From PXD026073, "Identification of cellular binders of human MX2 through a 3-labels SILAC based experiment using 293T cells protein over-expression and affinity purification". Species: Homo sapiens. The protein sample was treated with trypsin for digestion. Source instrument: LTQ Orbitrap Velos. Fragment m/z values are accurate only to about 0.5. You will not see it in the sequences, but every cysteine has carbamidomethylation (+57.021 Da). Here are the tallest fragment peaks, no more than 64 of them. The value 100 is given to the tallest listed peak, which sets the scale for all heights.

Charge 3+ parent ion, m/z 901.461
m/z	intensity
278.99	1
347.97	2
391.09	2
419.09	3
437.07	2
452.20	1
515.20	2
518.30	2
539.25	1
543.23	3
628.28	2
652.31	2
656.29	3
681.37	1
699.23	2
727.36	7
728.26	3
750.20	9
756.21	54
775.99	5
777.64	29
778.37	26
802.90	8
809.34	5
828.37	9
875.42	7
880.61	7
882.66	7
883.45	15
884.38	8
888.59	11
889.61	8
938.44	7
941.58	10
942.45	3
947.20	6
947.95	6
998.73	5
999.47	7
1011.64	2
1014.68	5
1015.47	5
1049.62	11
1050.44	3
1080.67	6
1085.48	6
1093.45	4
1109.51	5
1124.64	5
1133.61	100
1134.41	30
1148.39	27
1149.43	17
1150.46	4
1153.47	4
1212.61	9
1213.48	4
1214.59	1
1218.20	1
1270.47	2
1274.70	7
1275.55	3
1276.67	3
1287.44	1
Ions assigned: 543.23 -> y4, 656.29 -> y5 +L, 727.36 -> y6 +A, 828.37 -> y7 +T, 777.64 -> y13 2+, 883.45 -> y15 2+ +PI, 1011.64 -> y17 2+ +QE, 518.30 -> b4, 681.37 -> b5 +Y, 809.34 -> b6 +Q, 888.59 -> b14 2+, 1080.67 -> b18 2+, 1274.70 -> b21 2+ +CDI, 1148.39 -> b9 or y19-H2O 2+, 728.26 -> y6 iso1
Shortlist:
1. YLLQYQEPIPCEQLVTALCDIK[Label:13C(6)15N(2)] [secure, 99%]
PTMs: a heavy SILAC label on K22
Chemical formula: C115[13C]6H192N26[15N]2O37S2
Backbone bonds with an ion: 11 of 21
Protein's organism: Homo sapiens
Precursor neutral mass: 2701.361 Da
Residues whose order the peaks leave open: Y1-Q4, P8-I9, P10-L14, C19-I21